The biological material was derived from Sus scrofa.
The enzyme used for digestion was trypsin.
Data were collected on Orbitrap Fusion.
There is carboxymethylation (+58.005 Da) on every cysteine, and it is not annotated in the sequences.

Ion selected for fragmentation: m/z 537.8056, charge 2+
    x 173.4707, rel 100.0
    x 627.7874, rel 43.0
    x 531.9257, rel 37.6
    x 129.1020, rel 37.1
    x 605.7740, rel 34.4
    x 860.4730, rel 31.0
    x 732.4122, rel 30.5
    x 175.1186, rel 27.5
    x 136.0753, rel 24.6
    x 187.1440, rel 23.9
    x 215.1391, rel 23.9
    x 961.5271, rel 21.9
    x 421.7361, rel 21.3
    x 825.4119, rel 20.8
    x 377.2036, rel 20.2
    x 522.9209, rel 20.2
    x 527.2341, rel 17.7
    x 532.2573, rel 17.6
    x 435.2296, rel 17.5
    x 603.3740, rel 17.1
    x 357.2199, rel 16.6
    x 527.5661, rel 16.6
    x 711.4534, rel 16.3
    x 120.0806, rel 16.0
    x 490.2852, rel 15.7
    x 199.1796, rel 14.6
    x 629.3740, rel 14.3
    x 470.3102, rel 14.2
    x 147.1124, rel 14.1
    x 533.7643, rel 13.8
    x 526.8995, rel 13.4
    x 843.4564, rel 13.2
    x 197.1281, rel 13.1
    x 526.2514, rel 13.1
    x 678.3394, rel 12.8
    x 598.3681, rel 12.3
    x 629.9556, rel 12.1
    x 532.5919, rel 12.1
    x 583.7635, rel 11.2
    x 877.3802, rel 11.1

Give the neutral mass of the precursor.
1073.597 Da; that is (m/z − 1.00728) times 2.

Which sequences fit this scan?
LTQEIITEK (0.99)

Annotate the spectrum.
[(147.1124, "y1"), (377.2036, "y3"), (490.2852, "y4"), (603.3740, "y5"), (732.4122, "y6"), (860.4730, "y7"), (961.5271, "y8"), (215.1391, "b2"), (129.1020, "y1-18"), (843.4564, "y7-17"), (421.7361, "y7-18^2"), (197.1281, "b2-18"), (187.1440, "a2")]

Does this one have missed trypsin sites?
Missed cleavages: none.